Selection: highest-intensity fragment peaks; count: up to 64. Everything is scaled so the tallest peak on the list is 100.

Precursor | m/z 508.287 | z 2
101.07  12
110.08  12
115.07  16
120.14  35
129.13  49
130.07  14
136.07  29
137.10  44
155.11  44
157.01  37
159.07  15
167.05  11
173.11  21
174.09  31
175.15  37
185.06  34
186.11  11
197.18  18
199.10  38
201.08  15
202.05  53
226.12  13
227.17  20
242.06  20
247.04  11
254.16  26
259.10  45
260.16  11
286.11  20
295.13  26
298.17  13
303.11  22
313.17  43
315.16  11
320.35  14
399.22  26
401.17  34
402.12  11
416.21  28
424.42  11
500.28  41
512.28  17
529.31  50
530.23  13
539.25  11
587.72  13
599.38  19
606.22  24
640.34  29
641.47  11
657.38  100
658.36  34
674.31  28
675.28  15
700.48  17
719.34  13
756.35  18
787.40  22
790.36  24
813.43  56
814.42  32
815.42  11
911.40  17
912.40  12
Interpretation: NSNTVVFVK[Label:13C(6)15N(2)]
Probability correct: 0.99
Other contenders: none
PTMs: a heavy SILAC label on K9
Matched intensity: 28%
Source protein: TOX high mobility group box family member 4 (TOX4, O94842)
Observed mass: 1014.559 Da
Stretches of unproven order: N1-S2
Peak labels: {"b2": 202.05, "y1-H2O": 137.10, "y1": 155.11, "y4": 500.28, "immonium F": 120.14, "b2-NH3": 185.06, "y3": 401.17, "y7": 814.42, "a2": 174.09, "y2": 254.16, "y5": 599.38, "y6": 700.48, "b3-H2O": 298.17, "y7 M+1": 815.42, "y3 M+1": 402.12}

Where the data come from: The sample is from Homo sapiens. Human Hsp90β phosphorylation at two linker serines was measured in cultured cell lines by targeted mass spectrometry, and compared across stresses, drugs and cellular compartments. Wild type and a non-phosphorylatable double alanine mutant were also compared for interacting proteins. MS used: Orbitrap Fusion. Fragment m/z values are accurate only to about 0.5.